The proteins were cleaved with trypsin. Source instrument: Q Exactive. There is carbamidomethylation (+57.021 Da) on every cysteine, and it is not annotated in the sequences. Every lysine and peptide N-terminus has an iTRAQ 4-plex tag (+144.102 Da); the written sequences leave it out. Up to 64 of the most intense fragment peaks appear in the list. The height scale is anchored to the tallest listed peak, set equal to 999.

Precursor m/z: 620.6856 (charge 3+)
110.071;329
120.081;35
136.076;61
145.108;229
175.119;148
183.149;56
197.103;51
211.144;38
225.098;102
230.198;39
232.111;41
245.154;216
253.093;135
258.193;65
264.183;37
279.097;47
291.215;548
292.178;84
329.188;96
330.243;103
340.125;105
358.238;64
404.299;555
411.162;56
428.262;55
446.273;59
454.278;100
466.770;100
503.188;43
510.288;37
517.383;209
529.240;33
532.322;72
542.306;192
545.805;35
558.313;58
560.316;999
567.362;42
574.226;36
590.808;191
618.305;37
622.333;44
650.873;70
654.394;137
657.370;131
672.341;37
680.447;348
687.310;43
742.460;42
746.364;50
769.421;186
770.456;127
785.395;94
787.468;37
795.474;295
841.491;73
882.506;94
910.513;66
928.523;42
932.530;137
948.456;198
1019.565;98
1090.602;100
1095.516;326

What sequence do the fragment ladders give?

For the precursor at m/z 620.6856 in charge state 3+, the neutral mass is 1859.035 Da.

y series (read from the C-terminus; start 19.018, water plus a proton):
y1 291.215: +272.197 = K(+144.10)
y2 404.299: +113.084 = L/I
y3 517.383: +113.084 = L/I
y4 680.447: +163.064 = Y
y5 795.474: +115.027 = D
y6 932.530: +137.056 = H
y7 1019.565: +87.035 = S
y8 1090.602: +71.037 = A
Remaining mass between the last y ion and MH+: 769.44 = an unassigned stretch

Start at 1.007 (a proton) and follow the b series from the N-terminus:
b1 258.193: +257.186 = L/I with the terminal +144.10
b3 446.273: +188.080 = a gap that could be G + M, or S + T
b4 560.316: +114.043 = N
b5 657.370: +97.054 = P
b6 770.456: +113.086 = L/I
b7 841.491: +71.035 = A
b8 928.523: +87.032 = S

Reading, N- to C-terminus: L[188.080 Da]NPLASHDYLLK (unresolved stretches are given as masses). L is written for L/I.

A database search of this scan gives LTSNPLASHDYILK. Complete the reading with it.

- TS: calculated 188.080, observed 188.080
Peptide mass: 1859.040 Da (calculated).

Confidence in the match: very high, 99%
Ions assigned:
* 110.071 = immonium H
* 136.076 = immonium Y
* 145.108 = cleaved tag
* 183.149 = int. PL-28
* 197.103 = int. SH-28
* 211.144 = int. PL
* 225.098 = int. SH
* 230.198 = a1
* 253.093 = int. HD
* 258.193 = b1
* 279.097 = int. DY
* 291.215 = y1
* 340.125 = int. SHD
* 404.299 = y2
* 411.162 = int. ASHD
* 428.262 = b3-18
* 446.273 = b3
* 466.770 = y6^2
* 503.188 = int. SHDY
* 510.288 = y7^2
* 517.383 = y3
* 529.240 = int. HDYI
* 532.322 = a4
* 542.306 = b4-18
* 545.805 = y8^2
* 560.316 = b4
* 590.808 = b10^2
* 650.873 = y10^2
* 657.370 = b5
* 672.341 = b11^2
* 680.447 = y4
* 742.460 = a6
* 770.456 = b6
* 795.474 = y5
* 841.491 = b7
* 910.513 = b8-18
* 928.523 = b8
* 932.530 = y6
* 1019.565 = y7
* 1090.602 = y8